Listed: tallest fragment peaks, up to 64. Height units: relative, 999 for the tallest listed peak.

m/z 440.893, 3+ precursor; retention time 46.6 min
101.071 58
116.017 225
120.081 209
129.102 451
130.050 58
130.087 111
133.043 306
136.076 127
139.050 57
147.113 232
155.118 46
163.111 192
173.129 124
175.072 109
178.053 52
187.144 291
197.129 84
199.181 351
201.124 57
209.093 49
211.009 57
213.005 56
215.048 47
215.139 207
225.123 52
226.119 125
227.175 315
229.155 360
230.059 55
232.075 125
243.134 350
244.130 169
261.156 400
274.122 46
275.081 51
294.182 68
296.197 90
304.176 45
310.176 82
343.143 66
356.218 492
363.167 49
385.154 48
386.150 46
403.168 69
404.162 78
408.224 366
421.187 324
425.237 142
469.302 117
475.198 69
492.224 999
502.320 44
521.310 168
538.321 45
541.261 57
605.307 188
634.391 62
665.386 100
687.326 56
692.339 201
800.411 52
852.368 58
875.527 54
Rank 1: ILELC[Carbamidomethyl]SIAC[Carbamidomethyl]NK (0.99)
Theoretical neutral mass: 1319.6577 Da | Share of listed intensity explained: 60% | Cleavages seen: 9 of 10 | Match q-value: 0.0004 | Measured neutral mass: 1319.657 Da | Residues whose order the peaks leave open: none
Fragment assignments:
129.102  y1-H2O
130.087  y1-NH3
133.043  Imm-C(cam)
147.113  y1
173.129  internal SI-CO
199.181  a2
201.124  internal SI
215.139  internal LE-CO
225.123  internal LE-H2O
227.175  b2
232.075  internal AC[Carbamidomethyl]
243.134  internal LE
244.130  y2-NH3
261.156  y2
274.122  internal LC[Carbamidomethyl]
275.081  internal C[Carbamidomethyl]N
356.218  b3
404.162  y3-NH3
421.187  y3
469.302  b4
475.198  y4-NH3
492.224  y4
605.307  y5
692.339  y6
852.368  y7
Apparently also in the isolation window: DSDKLQLIGGFK/3 at m/z 440.91, with y2 294.182, y4 408.224, y5 521.310, y6 634.391, b6 687.326, b7 800.411

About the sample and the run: Digestion was done with trypsin. MS/MS on Q Exactive, fragmentation by HCD.